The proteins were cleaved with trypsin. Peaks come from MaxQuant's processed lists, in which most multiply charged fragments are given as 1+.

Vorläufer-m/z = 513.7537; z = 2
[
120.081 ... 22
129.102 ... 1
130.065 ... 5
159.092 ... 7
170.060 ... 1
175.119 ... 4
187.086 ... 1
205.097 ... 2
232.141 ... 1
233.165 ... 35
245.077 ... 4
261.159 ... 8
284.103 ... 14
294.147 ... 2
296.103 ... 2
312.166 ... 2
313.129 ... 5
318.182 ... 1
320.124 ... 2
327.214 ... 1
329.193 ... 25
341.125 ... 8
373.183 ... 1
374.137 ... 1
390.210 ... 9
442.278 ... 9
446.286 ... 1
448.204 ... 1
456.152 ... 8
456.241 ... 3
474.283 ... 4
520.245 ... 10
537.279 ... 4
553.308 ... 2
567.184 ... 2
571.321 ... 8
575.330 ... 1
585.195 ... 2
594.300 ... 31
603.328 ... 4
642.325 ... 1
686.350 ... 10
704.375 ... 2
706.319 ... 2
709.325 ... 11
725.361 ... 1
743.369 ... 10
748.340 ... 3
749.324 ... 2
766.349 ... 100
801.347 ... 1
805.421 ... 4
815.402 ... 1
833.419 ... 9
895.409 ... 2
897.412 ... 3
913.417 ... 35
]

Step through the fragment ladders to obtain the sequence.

The precursor m/z of 513.7537 at charge 2+ translates to a neutral mass of 1025.493 Da.

Series: y; read from: C-terminus; start: water plus a proton (19.018):
y1 175.119: +156.101 = R
y 390.210: +215.091 = maybe N + T, or Q + S; order not shown
y 537.279: +147.069 = F
y 594.300: +57.021 = G
y 709.325: +115.025 = a gap consistent with D
y 766.349: +57.024 = G
y 913.417: +147.068 = F
Between the last y ion and the whole peptide (MH+): 113.08 = L/I

The b series is read from the N-terminus and starts from a proton (1.007):
b2 261.159: +260.152 = maybe F + L/I; order not shown
b3 318.182: +57.023 = G

Result: LFG{115.025}GF{215.091}R, incomplete where a mass is shown. I and L are not distinguished.

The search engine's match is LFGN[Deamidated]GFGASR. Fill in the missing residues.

115.025 = N[Deamidated] (calculated 115.027)
215.091 = GAS (calculated 215.091)
Total: 1025.493 Da calculated, 1025.493 Da from the precursor.

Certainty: 0.99
Peaks accounted for: y1 at 175.12; y4 at 390.21; y5 at 537.28; y6 at 594.30; y7 at 709.33; y8 at 766.35; y9 at 913.42; b2 at 261.16; b3 at 318.18; y4-17 at 373.18; y8-17 at 749.32; y9-18 at 895.41; y9-18^2+ at 448.20; a2 at 233.17; internal FG at 205.10; internal FGN[Deamidated] at 320.12; F immonium at 120.08